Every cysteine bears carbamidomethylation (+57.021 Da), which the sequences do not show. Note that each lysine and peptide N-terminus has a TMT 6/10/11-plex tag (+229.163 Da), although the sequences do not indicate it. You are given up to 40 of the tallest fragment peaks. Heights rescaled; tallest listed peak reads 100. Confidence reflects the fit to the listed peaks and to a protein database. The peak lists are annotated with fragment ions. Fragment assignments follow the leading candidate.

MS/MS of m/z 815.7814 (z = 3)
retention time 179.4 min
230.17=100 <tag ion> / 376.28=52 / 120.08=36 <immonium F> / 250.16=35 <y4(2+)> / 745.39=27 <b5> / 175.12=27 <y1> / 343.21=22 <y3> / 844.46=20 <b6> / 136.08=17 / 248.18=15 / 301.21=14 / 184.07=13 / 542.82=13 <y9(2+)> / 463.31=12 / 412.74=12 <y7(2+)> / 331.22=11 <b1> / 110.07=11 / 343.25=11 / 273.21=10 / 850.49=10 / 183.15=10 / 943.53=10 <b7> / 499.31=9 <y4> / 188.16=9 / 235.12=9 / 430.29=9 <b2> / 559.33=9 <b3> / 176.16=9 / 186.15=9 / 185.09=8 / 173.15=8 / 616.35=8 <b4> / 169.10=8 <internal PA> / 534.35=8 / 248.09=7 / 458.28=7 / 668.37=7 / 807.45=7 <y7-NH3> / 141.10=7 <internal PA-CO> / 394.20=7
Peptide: TVEGEVVTTTDFLPLDRPAR
Reliability: 99%
Modifications: only the fixed ones
Precursor mass error: +4.5 ppm
Matched intensity: 58%
Bonds covered: 12 of 19
Protein match: 4-hydroxy-3-methylbut-2-enyl diphosphate reductase (EMIHUDRAFT_112566, R1EYP7)
Protein positions: 472-491
Organism: Emiliania huxleyi
Precursor neutral mass: 2444.322 Da
Residues whose order the peaks leave open: T8-D11, F12-L13, P14-D16, P18-A19

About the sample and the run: The biological material was derived from Emiliania huxleyi. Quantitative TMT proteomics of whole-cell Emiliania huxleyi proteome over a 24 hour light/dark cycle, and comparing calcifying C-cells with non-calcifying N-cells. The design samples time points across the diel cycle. Proteins were digested with trypsin. Acquisition: HCD on Q Exactive HF.